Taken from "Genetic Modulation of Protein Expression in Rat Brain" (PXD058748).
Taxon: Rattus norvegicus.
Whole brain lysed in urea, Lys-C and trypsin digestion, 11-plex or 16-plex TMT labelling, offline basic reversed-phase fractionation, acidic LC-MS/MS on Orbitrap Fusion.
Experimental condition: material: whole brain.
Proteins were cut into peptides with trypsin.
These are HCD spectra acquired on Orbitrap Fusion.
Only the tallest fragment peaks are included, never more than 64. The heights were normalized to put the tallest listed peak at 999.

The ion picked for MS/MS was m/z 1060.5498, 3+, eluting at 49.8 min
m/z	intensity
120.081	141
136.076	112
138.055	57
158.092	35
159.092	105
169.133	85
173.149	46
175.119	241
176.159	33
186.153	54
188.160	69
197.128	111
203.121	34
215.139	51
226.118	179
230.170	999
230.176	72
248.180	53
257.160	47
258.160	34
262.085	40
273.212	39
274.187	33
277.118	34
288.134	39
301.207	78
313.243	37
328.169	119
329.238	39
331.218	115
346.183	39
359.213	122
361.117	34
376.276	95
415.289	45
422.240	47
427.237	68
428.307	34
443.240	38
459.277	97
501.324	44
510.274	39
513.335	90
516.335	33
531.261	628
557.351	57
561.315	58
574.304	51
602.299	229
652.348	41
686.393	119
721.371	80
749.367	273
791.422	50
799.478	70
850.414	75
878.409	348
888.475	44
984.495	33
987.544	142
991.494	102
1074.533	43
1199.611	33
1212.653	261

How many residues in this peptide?
Number of residues: 24.

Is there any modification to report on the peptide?
Modified: yes (a TMT 6/10/11-plex tag on the N-terminus, carbamidomethylation on C9 and a TMT 6/10/11-plex tag on K14).

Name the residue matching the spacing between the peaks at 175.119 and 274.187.
The gap amounts to 99.068; the matching residue is valine (V) at residue mass 99.068.

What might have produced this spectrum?
(tmt)-EGDAFELTC(cam)EATGK(tmt)PQPVMVTWVR
Conf.: secure, 99%

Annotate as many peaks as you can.
120.081 (immonium F), 158.092 (y1-NH3+), 159.092 (immonium W), 169.133 (internal PV-CO), 175.119 (y1+), 197.128 (internal PV), 215.139 (internal LT), 226.118 (internal PQ), 230.170 (intact tag), 257.160 (y2-NH3+), 262.085 (internal TC(cam)), 274.187 (y2+), 277.118 (internal FE), 288.134 (internal TW), 328.169 (internal PVM), 331.218 (a1+), 359.213 (b1+), 361.117 (internal C(cam)EA), 415.289 (internal GK(tmt)), 422.240 (internal PQPV), 427.237 (internal PVMV), 443.240 (y3-NH3+), 516.335 (internal TGK(tmt)), 531.261 (b3+), 561.315 (y4+), 574.304 (a4+), 602.299 (b4+), 652.348 (internal PQPVMV), 721.371 (a5+), 749.367 (b5+), 791.422 (y6+), 850.414 (a6+), 878.409 (b6+), 984.495 (b14++), 987.544 (y8+), 991.494 (b7+), 1074.533 (b8-H2O+), 1212.653 (y10+)

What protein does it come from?
Cell adhesion molecule 1 (Cadm1, Q6AYP5), residues 262 to 285.

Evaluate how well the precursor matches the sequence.
The calculated m/z is 1060.5472, so the error is +2.5 ppm.

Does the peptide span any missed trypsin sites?
It has none.

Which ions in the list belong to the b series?
b1, b3, b4, b5, b6, b7 and b14.